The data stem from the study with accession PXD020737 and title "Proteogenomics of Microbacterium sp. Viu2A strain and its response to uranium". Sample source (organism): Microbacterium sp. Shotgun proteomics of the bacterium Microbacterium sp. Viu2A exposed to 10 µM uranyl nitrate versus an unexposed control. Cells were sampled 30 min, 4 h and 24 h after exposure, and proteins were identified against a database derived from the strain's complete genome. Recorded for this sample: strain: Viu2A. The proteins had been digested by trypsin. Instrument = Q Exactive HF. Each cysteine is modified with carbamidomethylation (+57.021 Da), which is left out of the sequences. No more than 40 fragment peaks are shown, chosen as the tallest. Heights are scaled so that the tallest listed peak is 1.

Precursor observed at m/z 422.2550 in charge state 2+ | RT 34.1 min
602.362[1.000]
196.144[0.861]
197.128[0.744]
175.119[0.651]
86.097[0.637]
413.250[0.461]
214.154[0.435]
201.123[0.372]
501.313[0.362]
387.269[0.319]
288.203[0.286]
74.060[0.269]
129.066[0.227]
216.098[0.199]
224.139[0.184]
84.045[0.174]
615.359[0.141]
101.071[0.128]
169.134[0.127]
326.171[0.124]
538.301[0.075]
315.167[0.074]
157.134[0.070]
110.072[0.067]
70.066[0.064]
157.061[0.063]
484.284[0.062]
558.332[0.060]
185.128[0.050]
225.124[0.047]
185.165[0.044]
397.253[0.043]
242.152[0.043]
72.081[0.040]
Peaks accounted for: 72.081 [immonium V], 74.060 [immonium T], 84.045 [immonium Q-NH3], 86.097 [immonium L/I], 101.071 [a1], 175.119 [y1], 214.154 [a2], 216.098 [internal TN], 224.139 [b2-H2O], 225.124 [b2-NH3], 242.152 [b2], 288.203 [y2], 315.167 [internal TNV], 326.171 [b3-NH3], 387.269 [y3], 413.250 [precursor-H2O(2+)], 484.284 [y4-NH3], 501.313 [y4], 538.301 [b5-H2O], 602.362 [y5]
Candidate peptides:
1. QITNVLR (50%)
2. QITNVIR (50%)
Precursor neutral mass: 842.495 Da